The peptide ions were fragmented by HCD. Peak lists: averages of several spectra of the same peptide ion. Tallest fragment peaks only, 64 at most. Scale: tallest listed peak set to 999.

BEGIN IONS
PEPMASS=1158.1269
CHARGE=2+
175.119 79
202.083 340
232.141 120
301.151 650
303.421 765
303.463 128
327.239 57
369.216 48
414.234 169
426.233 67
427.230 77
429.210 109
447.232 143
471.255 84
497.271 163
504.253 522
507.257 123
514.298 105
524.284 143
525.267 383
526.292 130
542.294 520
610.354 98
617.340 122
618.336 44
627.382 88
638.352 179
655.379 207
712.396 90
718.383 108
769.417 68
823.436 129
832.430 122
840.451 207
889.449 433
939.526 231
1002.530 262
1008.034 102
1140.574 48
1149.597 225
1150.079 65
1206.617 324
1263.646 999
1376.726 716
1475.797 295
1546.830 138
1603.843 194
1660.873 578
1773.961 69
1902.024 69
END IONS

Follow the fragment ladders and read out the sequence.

The precursor sits at m/z 1158.1269 with charge 2+, so the neutral mass is 2314.239 Da.

y ions: C-terminus first, starting mass water plus a proton (19.018):
y1 175.119: +156.101 = R
y2 232.141: +57.022 = G
y 447.232: +215.091 = maybe N + T, or Q + S; order not shown
y 504.253: +57.021 = G
y 617.340: +113.087 = L/I
y 718.383: +101.043 = T
y 832.430: +114.047 = N
y 889.449: +57.019 = G
y 1002.530: +113.081 = L/I
y 1149.597: +147.067 = F
y 1206.617: +57.020 = G
y 1263.646: +57.029 = G
y 1376.726: +113.080 = L/I
y 1475.797: +99.071 = V
y 1546.830: +71.033 = A
y 1603.843: +57.013 = G
y 1660.873: +57.030 = G
y 1773.961: +113.088 = L/I
y 1902.024: +128.063 = maybe Q, or A + G; order not shown
Beyond the last y ion, up to the whole peptide (MH+): 413.22 = a stretch of undetermined residues

b-ion ladder, read starting at the N-terminus, from a single proton (1.007):
b2 202.083: +201.076 = maybe N + S; order not shown
b3 301.151: +99.068 = V
b4 414.234: +113.083 = L/I
b5 471.255: +57.021 = G
b6 542.294: +71.039 = A
b7 655.379: +113.085 = L/I
b8 712.396: +57.017 = G
b9 769.417: +57.021 = G
b10 840.451: +71.034 = A
b11 939.526: +99.075 = V

Partial sequence: <gap 201.076>VLGALGGAVLGGFLGNTLG<gap 215.091>GR. I and L are not distinguished.

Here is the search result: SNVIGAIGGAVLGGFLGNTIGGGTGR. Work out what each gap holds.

SN accounts for the 201.076 gap (calc. 201.075).
GGT accounts for the 215.091 gap (calc. 215.091).
Total: 2314.239 Da calculated, 2314.239 Da from the precursor.

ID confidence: very high, 99%
Peak identities: 175.119 y1, 202.083 b2, 232.141 y2, 301.151 b3, 414.234 b4, 447.232 y5, 471.255 b5, 504.253 y6, 514.298 a6, 524.284 b6-18, 525.267 b6-17, 542.294 b6, 617.340 y7, 618.336 y7 13C, 627.382 a7, 638.352 b7-17, 655.379 b7, 712.396 b8, 718.383 y8, 769.417 b9, 823.436 b10-17, 832.430 y9, 840.451 b10, 889.449 y10, 939.526 b11, 1002.530 y11, 1149.597 y12, 1206.617 y13, 1263.646 y14, 1376.726 y15, 1475.797 y16, 1546.830 y17, 1603.843 y18, 1660.873 y19, 1773.961 y20, 1902.024 y22